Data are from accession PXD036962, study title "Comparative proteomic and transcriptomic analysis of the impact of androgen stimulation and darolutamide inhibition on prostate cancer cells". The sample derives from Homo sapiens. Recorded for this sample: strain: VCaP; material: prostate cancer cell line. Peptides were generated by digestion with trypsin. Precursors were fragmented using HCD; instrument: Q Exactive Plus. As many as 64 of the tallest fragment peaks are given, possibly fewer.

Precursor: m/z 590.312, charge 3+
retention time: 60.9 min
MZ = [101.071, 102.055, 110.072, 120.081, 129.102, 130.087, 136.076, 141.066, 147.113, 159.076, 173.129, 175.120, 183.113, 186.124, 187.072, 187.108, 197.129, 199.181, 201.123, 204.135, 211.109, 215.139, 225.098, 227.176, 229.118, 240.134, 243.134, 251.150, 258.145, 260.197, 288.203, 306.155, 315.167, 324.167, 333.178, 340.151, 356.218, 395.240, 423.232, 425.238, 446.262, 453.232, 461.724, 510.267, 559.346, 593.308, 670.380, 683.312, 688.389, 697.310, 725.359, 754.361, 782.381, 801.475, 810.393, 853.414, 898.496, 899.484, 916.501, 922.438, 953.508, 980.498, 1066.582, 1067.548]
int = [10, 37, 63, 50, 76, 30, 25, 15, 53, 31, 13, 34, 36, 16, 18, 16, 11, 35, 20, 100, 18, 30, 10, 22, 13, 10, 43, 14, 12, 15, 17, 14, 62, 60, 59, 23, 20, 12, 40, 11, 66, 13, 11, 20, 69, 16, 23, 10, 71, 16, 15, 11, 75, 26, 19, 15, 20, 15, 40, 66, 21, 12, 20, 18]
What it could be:
  VSHVSTGGGAS[Formyl]LELLEGK 90%
Modified residues: formylation on S11 | Formula: C75H125N21O28 | Theoretical neutral mass: 1767.9003 Da | Bonds covered: 14 of 17 | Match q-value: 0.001
Marked peaks: 102.055 Imm-E, 110.072 Imm-H, 129.102 y(1)-H2O, 130.087 y(1)-NH3, 141.066 int. TG-H2O, 147.113 y(1), 159.076 int. TG, 186.124 y(2)-H2O, 187.072 int. AS[Formyl], 187.108 b(2), 199.181 int. LL-CO, 201.123 int. S[Formyl]L-CO, 204.135 y(2), 211.109 int. S[Formyl]L-H2O, 215.139 int. LE-CO, 225.098 int. SH, 227.176 int. LL, 229.118 int. S[Formyl]L, 243.134 int. LE, 306.155 b(3)-H2O, 315.167 y(3)-H2O, 324.167 b(3), 333.178 y(3), 356.218 int. LEL, 395.240 a(4), 423.232 b(4), 446.262 y(4), 510.267 b(5), 559.346 y(5), 593.308 b(6)-H2O, 670.380 y(6)-H2O, 688.389 y(6), 725.359 b(8), 782.381 b(9), 801.475 y(7), 853.414 b(10), 898.496 y(8)-H2O, 916.501 y(8)